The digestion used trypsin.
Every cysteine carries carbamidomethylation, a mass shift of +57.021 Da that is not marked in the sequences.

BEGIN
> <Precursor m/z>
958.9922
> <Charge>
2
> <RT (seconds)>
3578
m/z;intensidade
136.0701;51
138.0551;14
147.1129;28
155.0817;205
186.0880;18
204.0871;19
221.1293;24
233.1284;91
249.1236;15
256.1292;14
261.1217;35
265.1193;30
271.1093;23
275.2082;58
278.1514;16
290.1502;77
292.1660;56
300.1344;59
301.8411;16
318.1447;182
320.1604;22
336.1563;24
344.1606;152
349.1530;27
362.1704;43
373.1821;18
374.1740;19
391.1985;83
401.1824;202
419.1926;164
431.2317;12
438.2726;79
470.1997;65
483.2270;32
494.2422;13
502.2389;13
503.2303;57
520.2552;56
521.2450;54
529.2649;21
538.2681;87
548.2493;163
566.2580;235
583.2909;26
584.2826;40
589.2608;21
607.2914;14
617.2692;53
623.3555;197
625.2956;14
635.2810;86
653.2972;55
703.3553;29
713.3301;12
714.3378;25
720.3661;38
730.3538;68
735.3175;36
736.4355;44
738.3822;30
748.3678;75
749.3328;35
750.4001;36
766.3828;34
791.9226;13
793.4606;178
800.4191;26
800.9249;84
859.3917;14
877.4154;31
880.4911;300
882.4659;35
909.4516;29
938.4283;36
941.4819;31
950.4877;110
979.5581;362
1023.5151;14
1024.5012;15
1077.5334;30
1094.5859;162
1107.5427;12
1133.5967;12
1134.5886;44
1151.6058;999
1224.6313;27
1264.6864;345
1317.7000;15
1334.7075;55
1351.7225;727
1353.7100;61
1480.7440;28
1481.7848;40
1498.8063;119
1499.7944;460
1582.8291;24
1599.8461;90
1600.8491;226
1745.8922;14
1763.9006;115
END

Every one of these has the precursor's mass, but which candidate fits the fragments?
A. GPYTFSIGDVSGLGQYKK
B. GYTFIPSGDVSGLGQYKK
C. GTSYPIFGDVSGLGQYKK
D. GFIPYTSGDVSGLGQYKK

A; GPYTFSIGDVSGLGQYKK. In terms of matched b and y ions, the counts are 22 for A, 12 for B, 12 for C and 13 for D.

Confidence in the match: 99%
Assignments:
  147.1129 y1
  155.0817 b2
  186.0880 int GQ
  221.1293 int TF-CO
  233.1284 int PY-CO
  249.1236 int TF
  261.1217 int PY
  265.1193 int YT
  275.2082 y2
  290.1502 a3
  292.1660 int YK
  300.1344 b3-H2O
  318.1447 b3
  336.1563 int TFS
  344.1606 int PYT-H2O
  349.1530 int GQY
  362.1704 int PYT
  391.1985 a4
  401.1824 b4-H2O
  419.1926 b4
  438.2726 y3
  538.2681 a5
  548.2493 b5-H2O
  566.2580 b5
  623.3555 y5
  625.2956 a6
  635.2810 b6-H2O
  653.2972 b6
  736.4355 y6
  738.3822 a7
  748.3678 b7-H2O
  766.3828 b7
  793.4606 y7
  800.4191 y15(2+)
  880.4911 y8
  938.4283 b9
  950.4877 precursor-NH3(2+)
  979.5581 y9
  1094.5859 y10
  1133.5967 y11-H2O
  1134.5886 y11-NH3
  1151.6058 y11
  1264.6864 y12
  1334.7075 y13-NH3
  1351.7225 y13
  1498.8063 y14
  1582.8291 y15-NH3
  1599.8461 y15
  1745.8922 y16-NH3